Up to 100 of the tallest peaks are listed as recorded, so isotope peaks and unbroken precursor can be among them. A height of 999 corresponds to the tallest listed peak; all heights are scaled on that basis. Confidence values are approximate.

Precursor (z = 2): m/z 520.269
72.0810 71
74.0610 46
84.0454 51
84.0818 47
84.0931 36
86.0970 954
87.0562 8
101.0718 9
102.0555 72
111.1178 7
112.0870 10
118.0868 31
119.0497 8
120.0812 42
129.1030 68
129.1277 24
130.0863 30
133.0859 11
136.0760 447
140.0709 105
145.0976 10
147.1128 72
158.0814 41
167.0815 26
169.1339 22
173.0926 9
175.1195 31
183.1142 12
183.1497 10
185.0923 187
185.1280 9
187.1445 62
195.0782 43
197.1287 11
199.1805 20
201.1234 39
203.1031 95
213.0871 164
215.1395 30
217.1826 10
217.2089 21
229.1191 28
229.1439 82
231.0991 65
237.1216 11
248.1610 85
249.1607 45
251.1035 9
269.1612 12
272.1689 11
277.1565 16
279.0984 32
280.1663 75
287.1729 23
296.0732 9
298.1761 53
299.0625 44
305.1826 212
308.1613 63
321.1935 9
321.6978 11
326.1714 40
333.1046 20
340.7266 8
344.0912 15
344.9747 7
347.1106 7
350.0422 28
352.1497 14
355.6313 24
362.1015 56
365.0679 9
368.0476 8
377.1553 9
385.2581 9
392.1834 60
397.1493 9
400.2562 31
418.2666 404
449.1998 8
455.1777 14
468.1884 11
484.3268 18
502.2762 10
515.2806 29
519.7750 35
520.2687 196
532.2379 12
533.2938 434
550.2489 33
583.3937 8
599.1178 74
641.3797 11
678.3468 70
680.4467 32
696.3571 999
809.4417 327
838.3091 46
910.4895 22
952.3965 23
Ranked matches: {"ETIYDLGTK": "99%"}
Cleavages seen: 8 of 8
Protein: RuvB-like 2 (RUVBL2, Q9Y230)
Location: 169-177
Peak assignments: y6 696.36 | immonium L/I 86.10 | immonium Y 136.08 | y5 533.29 | y4 418.27 | y7 809.44 | y3 305.18 | precursor²⁺ 520.27 | b2-H2O 213.09 | a2 203.10 | y2 248.16 | a1 102.06 | y1 147.11 | y6-H2O 678.35 | y1-H2O 129.10 | b2 231.10 | internal-TI-CO 187.14 | internal-IYD 392.18 | immonium E-H2O 84.05 | immonium K-NH3 84.08 | immonium T 74.06 | internal-IY-CO 249.16 | b3-H2O 326.17 | y4-NH3²⁺ 201.12 | internal-YD 279.10 | y4-H2O 400.26 | y1-NH3 130.09 | internal-TI 215.14 | y5-H2O 515.28 | internal-DL 229.12 | y3-H2O 287.17 | y8 910.49 | internal-IY 277.16 | internal-TI-H2O 197.13 | internal-YD-CO 251.10

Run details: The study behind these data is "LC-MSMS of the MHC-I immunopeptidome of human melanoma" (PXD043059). Organism(s): Homo sapiens. Sample conditions: extract: MHC class I immunoprecipitated peptides. Protease treatment was omitted before the peptides were measured. Analysis was carried out on orbitrap.